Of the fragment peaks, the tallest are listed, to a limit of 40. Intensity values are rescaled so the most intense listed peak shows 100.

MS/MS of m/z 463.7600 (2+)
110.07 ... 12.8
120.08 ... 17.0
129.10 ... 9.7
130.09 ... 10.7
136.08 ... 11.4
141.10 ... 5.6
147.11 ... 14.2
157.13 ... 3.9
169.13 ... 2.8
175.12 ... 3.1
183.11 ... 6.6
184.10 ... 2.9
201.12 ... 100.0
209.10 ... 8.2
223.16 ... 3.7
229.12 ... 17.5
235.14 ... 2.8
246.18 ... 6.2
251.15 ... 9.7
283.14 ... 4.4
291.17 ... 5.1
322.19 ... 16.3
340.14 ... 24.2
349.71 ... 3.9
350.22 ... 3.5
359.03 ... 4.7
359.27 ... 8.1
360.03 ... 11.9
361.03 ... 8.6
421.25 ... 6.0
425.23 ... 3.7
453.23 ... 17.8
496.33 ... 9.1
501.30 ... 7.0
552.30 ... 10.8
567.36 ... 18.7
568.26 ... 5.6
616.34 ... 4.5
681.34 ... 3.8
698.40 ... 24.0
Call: DLMAHLVK
Confidence: 99%
Also possible: none in contention
Mods: none
Elemental formula: C41H71N11O11S
Precursor mass error: -0.1 ppm
Matched intensity: 74%
Bonds covered: 6 of 7
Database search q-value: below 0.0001
From protein: phosphoglucomutase (alpha-D-glucose-1,6-bisphosphate-dependent) (LOC101267885, A0A3Q7G087)
Measured neutral mass: 925.505 Da
Residues the ladder does not order: D1-L2
Fragment matches: Imm-H at 110.07 | y(1)-H2O at 129.10 | y(1)-NH3 at 130.09 | y(1) at 147.11 | a(2) at 201.12 | int. AH at 209.10 | int. HL-CO at 223.16 | b(2) at 229.12 | y(2) at 246.18 | int. HL at 251.15 | int. AHL at 322.19 | int. MAH at 340.14 | y(6)²⁺ at 349.71 | int. HLV at 350.22 | y(3) at 359.27 | int. AHLV at 421.25 | int. LMAH at 453.23 | y(4) at 496.33 | y(5) at 567.36 | b(5) at 568.26 | b(6) at 681.34 | y(6) at 698.40

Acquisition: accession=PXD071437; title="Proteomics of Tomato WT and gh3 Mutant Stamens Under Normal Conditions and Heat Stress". Sample: Solanum lycopersicum. Recorded for this sample: strain: Micro-Tom; material: stamens from 10 mm floral buds. Protease for the digest: trypsin. The mass spectrometer used for acquisition was Q Exactive.